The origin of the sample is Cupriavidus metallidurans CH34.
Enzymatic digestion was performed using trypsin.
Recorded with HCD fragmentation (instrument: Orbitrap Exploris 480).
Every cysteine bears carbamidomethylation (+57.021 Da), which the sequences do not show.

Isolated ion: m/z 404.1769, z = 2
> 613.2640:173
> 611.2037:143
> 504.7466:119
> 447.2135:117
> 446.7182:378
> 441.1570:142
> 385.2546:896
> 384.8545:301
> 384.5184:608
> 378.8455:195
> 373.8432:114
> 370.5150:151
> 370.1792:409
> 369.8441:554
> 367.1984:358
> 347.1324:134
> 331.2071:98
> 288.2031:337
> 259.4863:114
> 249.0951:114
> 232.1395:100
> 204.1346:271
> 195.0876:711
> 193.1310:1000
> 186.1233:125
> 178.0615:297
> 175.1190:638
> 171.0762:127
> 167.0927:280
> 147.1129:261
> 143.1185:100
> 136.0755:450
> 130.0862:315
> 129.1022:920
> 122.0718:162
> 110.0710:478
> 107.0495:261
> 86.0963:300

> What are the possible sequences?
GHMDYGK (confidence 95%)

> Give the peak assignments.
[(110.07, "H immonium"), (129.10, "y1-H2O"), (130.09, "y1-NH3"), (136.08, "Y immonium"), (147.11, "y1"), (167.09, "a2"), (186.12, "y2-H2O"), (195.09, "b2"), (204.13, "y2"), (367.20, "y3"), (441.16, "b4"), (613.26, "y5")]

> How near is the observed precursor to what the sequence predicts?
The calculated m/z is 404.1763, so the error is +1.4 ppm.

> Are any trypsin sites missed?
Zero missed sites.

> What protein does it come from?
ABC-type sugar transporter, periplasmic component, probable sugar binding (Rmet_2229, Q1LL68), residues 247 to 253.